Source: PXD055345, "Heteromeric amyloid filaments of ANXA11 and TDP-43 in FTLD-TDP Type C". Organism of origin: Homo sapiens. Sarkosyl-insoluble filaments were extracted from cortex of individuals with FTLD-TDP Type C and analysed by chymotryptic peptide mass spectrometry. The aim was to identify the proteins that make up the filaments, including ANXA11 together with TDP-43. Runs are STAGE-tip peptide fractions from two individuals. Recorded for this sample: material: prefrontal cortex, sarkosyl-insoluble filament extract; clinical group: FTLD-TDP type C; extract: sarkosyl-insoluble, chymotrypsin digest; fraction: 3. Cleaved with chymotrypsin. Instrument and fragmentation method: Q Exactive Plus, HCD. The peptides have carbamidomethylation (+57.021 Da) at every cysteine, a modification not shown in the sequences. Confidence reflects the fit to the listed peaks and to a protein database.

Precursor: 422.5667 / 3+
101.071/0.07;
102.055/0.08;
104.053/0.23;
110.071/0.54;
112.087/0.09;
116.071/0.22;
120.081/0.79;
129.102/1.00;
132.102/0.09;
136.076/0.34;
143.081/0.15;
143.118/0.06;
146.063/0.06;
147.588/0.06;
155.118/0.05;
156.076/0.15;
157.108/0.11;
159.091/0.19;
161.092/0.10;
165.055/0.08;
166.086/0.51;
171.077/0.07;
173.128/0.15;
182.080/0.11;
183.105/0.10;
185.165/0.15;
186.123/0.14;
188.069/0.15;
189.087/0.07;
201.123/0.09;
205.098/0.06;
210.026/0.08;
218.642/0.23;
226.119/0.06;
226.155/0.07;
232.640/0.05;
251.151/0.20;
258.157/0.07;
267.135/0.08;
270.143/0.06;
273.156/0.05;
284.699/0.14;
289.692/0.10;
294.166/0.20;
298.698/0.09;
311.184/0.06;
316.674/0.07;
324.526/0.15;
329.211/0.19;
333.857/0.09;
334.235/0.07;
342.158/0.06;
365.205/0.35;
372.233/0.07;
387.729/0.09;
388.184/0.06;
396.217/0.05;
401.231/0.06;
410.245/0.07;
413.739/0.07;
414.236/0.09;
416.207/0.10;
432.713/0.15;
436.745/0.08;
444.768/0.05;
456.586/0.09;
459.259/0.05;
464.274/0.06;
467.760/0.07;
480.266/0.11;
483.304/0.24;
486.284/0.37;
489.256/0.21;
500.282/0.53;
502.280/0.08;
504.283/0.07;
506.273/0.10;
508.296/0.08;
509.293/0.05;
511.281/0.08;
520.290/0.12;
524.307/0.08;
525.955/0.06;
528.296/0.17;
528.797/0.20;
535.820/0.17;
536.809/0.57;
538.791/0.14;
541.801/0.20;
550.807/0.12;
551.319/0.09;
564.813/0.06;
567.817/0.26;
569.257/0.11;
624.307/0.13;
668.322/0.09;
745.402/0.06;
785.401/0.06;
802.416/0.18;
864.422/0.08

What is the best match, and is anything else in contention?
RHAVGPRPQTF
Confidence in the match: confident

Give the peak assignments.
166.086 -> y1 | 267.135 -> y2 | 745.402 -> y6 | 802.416 -> y7 | 294.166 -> b2 | 147.588 -> b2²⁺ | 365.205 -> b3 | 183.105 -> b3²⁺ | 464.274 -> b4 | 232.640 -> b4²⁺ | 387.729 -> b7²⁺ | 500.282 -> b9²⁺ | 550.807 -> b10²⁺ | 785.401 -> y7-NH3 | 541.801 -> b10-H2O²⁺ | 311.184 -> int. GPR | 101.071 -> Q immonium | 110.071 -> H immonium | 112.087 -> R-NH3 immonium | 120.081 -> F immonium

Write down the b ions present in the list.
b2, b3, b4, b7, b9 and b10.

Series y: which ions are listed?
y1, y2, y6 and y7.

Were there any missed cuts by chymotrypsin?
Count: 0.

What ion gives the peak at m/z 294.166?
The ion b2 accounts for m/z 294.166: the first 2 residues (RH), charge 1+.